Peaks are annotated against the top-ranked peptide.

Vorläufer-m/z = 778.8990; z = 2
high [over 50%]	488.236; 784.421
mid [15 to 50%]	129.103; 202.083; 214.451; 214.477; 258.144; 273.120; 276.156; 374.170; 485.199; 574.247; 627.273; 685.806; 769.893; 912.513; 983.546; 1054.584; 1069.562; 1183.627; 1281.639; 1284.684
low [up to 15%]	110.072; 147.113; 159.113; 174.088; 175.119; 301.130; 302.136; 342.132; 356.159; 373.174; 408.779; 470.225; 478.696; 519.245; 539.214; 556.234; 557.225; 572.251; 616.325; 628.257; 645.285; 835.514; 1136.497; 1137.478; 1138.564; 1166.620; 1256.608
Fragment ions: 147.113 [y1+] | 276.156 [y2+] | 488.236 [y4+] | 616.325 [y5+] | 784.421 [y7+] | 912.513 [y8+] | 983.546 [y9+] | 1054.584 [y10+] | 1183.627 [y11+] | 1284.684 [y12+] | 202.083 [b2+] | 273.120 [b3+] | 374.170 [b4+] | 574.247 [b6+] | 645.285 [b7+] | 1069.562 [b11+] | 1166.620 [b12+] | 1281.639 [b13+] | 129.103 [y1-H2O+] | 258.144 [y2-H2O+] | 373.174 [y3-H2O+] | 470.225 [y4-H2O+] | 356.159 [b4-H2O+] | 485.199 [b5-H2O+] | 556.234 [b6-H2O+] | 557.225 [b6-NH3+] | 627.273 [b7-H2O+] | 628.257 [b7-NH3+] | 174.088 [a2+] | 769.893 [precursor-H2O++] | 302.136 [int ATE] | 342.132 [int PDE]
Hits:
  NSATEAAKPAKPDEK	99%
Modifications: none | Formula: C65H109N19O25 | Monoisotopic mass: 1555.7842 Da | Error: -0.5 ppm | Share of listed intensity explained: 78% | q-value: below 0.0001 | Observed mass: 1555.783 Da

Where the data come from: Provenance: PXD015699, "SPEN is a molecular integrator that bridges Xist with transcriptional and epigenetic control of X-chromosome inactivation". Sample from Mus musculus. Experimental condition: material: nuclear extract; extract: GFP-trap immunoprecipitate. The enzyme used for digestion was trypsin. The mass spectrometer used was Q Exactive HF-X, with HCD as the fragmentation method.